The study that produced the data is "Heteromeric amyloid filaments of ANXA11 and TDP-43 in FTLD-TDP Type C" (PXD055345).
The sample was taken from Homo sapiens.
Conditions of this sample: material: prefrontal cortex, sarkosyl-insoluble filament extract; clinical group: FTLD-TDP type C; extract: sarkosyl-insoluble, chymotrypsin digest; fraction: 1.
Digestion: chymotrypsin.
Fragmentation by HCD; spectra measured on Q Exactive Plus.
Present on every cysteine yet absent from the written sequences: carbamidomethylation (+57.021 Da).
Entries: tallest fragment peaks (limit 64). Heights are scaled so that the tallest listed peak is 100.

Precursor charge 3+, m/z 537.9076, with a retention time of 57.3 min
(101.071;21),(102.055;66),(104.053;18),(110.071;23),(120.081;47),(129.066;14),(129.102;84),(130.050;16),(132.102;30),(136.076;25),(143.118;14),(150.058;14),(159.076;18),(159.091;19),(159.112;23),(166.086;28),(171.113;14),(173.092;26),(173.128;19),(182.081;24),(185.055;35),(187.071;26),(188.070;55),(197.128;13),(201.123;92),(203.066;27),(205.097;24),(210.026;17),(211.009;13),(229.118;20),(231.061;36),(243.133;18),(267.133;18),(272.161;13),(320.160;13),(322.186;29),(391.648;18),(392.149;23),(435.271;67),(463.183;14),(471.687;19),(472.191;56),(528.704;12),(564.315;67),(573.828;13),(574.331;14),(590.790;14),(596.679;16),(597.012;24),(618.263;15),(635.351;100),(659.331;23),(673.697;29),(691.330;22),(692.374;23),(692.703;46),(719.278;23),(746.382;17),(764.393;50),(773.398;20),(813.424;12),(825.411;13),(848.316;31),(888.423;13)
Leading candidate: DDARM(ox)GGEEAEIRF (confidence 0.99)
Mass error: +0.9 ppm | Explained intensity: 36% | Protein: ATP-dependent RNA helicase A (DHX9, Q08211)
Interpreted peaks: E immonium 102.055 | M immonium 104.053 | F immonium 120.081 | y1 166.086 | a2 203.066 | b2 231.061 | y2 322.186 | y3 435.271 | y4 564.315 | y5 635.351 | y12-CH4SO^2 659.331 | y12^2 691.330 | b7 719.278 | y6-H2O 746.382 | y6 764.393 | b8 848.316